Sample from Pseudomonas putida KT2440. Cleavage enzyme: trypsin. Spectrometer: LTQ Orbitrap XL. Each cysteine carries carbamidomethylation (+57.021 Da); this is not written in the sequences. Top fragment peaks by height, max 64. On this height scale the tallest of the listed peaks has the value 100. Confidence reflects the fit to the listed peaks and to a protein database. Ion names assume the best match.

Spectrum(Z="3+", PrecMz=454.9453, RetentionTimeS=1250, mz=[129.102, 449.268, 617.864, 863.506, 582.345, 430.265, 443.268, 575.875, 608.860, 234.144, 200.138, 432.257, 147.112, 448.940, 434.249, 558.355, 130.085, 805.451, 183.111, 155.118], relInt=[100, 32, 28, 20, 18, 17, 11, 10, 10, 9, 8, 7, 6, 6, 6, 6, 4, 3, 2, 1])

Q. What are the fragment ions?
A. 129.102 (y1-H2O), 130.085 (y1-NH3), 147.112 (y1), 183.111 (b2-NH3), 200.138 (b2), 234.144 (y2), 430.265 (y4), 432.257 (y8++), 434.249 (int. KPAH), 448.940 (precursor-H2O+++), 449.268 (precursor-NH3+++), 558.355 (y5), 582.345 (y11++), 608.860 (b12++), 617.864 (y12++), 863.506 (y8)

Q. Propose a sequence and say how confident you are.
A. {"KATAKPAHKPVSK": 0.99}

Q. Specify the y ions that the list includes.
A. y1, y2, y4, y5, y8, y11 and y12.

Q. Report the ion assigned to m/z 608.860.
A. The annotation at m/z 608.860 is b12++, which stands for the first 12 residues (KATAKPAHKPVS), charge 2+.

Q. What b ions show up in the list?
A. b2 and b12.